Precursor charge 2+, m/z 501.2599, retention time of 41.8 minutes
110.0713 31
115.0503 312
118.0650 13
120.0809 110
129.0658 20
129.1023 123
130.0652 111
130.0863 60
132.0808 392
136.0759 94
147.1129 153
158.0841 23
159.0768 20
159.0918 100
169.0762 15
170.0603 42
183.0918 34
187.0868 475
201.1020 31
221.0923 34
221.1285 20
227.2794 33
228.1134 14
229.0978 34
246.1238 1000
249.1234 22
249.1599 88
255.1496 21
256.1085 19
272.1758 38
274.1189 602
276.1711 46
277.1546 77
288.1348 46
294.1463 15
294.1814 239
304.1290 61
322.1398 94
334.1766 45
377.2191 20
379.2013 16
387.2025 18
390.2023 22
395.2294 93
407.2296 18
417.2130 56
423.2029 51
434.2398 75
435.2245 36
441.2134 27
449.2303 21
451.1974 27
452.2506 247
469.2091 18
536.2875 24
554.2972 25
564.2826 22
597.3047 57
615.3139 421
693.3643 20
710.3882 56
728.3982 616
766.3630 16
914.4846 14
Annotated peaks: y1 +K at 147.1129, y2 +F at 294.1814, y3 +T at 395.2294, y4 +G at 452.2506, y5 +Y at 615.3139, y6 +L at 728.3982, y7 +W at 914.4846, b2 +SW at 274.1189, b3 +L at 387.2025, y1-H2O at 129.1023, y1-NH3 at 130.0863, y2-H2O at 276.1711, y2-NH3 at 277.1546, y3-H2O at 377.2191, y4-H2O at 434.2398, y4-NH3 at 435.2245, y5-H2O at 597.3047, y6-H2O at 710.3882, y7-NH3++ at 449.2303, b2-H2O at 256.1085, a2 at 246.1238, int(GT) at 159.0768, int(YG) at 221.0923, int(TF-CO) at 221.1285, int(TF) at 249.1234, int(YGT-H2O) at 304.1290, int(YGT) at 322.1398, int(LYG) at 334.1766, int(YGTF) at 469.2091, imm. F at 120.0809, imm. Y at 136.0759, imm. W at 159.0918
Best match: SWLYGTFK
Chance of being right: 99%
Next best: none close
Formula: C50H68N10O12; Precursor mass error: +3.4 ppm; Matched intensity: 69%; Bonds covered: 7 of 7; Precursor neutral mass: 1000.505 Da; Stretches of unproven order: none

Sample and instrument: The protein sample was treated with trypsin for digestion. MS/MS fragmentation: HCD.